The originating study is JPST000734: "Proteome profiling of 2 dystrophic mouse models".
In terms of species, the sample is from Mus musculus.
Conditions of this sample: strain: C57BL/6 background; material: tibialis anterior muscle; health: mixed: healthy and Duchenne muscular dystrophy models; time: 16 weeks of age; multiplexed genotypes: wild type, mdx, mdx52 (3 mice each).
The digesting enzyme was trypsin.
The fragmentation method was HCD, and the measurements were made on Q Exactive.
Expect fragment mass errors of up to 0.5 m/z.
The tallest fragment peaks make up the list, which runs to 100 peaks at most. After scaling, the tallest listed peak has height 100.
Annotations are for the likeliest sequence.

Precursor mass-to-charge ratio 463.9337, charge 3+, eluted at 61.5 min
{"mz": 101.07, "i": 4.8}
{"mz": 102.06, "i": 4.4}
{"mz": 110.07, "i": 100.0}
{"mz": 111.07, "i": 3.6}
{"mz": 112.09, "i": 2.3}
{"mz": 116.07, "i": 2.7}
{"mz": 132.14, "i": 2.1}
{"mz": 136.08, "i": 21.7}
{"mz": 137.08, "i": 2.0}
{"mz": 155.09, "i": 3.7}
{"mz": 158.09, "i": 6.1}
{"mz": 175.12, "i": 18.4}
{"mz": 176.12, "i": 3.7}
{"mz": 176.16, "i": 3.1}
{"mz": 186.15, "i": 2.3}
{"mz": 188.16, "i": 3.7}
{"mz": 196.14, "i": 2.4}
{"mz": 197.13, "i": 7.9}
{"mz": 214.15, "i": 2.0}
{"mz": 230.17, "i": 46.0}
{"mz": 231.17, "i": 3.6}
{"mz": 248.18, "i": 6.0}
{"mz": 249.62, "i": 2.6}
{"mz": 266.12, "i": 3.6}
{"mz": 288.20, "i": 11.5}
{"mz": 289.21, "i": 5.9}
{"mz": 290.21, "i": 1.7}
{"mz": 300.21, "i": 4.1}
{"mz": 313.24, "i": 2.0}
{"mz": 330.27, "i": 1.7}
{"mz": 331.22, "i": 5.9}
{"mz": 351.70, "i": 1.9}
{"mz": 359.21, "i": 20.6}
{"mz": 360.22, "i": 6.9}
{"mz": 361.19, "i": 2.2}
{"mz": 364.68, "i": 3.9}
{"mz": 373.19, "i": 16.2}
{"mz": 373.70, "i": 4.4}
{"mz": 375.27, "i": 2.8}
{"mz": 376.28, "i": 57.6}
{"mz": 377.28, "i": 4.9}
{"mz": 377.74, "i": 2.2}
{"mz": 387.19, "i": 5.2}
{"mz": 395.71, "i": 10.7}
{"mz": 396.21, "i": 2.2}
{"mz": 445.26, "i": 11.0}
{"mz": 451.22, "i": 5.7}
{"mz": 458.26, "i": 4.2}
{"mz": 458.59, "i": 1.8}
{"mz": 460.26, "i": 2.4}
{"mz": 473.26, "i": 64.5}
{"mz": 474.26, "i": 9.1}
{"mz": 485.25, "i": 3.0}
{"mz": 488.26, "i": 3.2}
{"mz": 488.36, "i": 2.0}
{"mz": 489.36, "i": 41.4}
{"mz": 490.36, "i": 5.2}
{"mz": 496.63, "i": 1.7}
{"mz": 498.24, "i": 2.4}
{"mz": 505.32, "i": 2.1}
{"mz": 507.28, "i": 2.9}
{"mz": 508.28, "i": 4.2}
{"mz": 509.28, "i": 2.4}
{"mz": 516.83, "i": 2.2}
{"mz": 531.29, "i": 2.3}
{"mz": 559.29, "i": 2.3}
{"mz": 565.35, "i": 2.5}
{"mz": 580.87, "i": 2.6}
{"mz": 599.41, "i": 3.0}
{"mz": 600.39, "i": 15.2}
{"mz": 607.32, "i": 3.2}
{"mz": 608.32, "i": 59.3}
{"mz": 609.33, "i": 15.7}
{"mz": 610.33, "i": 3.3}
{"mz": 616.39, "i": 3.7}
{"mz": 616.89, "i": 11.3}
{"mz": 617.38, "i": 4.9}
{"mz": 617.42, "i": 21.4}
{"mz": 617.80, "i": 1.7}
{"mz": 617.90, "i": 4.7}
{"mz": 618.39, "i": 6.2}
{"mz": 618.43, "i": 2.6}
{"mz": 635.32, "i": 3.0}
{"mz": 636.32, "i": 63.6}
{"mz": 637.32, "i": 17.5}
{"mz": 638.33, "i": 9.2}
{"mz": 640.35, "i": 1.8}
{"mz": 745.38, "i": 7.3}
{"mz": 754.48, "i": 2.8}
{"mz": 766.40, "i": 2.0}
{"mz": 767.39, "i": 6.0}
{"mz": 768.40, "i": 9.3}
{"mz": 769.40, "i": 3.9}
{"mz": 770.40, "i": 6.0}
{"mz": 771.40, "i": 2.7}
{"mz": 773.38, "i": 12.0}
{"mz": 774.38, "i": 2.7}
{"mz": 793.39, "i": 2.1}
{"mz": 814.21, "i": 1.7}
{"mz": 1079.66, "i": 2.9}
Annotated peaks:
mz,ion
376.28,y1
489.36,y2
617.42,y3
754.48,y4
377.74,y4(2+)
359.21,b1
473.26,b2
636.32,b3
773.38,b4
387.19,b4(2+)
599.41,y3-H2O
600.39,y3-NH3
331.22,a1
445.26,a2
608.32,a3
110.07,H immonium
136.08,Y immonium
360.22,b1 isotope
377.28,y1 isotope
474.26,b2 isotope
490.36,y2 isotope
637.32,b3 isotope
774.38,b4 isotope
Shortlist:
#1 (+229.16)-ENYHQIK(+229.16) [85%]
#2 (+42.01)-M(+15.99)WLQQRLK(+229.16) [10%]
The fragments do not clearly separate these candidates.
PTMs: a TMT 6/10/11-plex tag on the N-terminus and a TMT 6/10/11-plex tag on K7 | Molecular formula: C57[13C]8H102N14[15N]2O17 | Monoisotopic mass: 1388.7818 Da | Explained intensity: 60% | Bonds covered: 6 of 6